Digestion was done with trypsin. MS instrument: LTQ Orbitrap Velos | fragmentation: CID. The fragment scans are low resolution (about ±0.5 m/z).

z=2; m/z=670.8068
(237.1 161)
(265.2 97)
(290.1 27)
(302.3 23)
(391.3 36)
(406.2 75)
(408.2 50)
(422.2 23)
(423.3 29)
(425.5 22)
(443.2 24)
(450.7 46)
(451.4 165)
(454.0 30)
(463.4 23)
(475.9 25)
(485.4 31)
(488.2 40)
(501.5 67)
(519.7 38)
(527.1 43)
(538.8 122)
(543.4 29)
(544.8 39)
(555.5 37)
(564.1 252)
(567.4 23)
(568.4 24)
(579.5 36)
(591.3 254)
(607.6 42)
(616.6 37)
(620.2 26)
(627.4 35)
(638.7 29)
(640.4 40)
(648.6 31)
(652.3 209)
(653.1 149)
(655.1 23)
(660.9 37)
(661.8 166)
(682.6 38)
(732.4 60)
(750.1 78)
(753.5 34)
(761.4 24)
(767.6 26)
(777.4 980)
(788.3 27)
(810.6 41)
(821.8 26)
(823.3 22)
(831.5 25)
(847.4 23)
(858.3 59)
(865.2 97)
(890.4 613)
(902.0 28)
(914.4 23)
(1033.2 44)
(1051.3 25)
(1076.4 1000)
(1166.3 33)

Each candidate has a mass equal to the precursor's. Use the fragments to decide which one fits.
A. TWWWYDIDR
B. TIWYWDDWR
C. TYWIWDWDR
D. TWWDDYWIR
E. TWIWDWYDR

The answer is C.

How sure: near certain
Explained peaks:
1076.4	y(7)
777.4	y(5)
890.4	y(6)
591.3	y(4)
564.1	b(4)
661.8	p-H2O++
451.4	b(3)
237.1	a(2)
538.8	y(7)++
265.2	b(2)
865.2	b(6)
732.4	b(5)-H2O
423.3	a(3)
290.1	y(2)
847.4	b(6)-H2O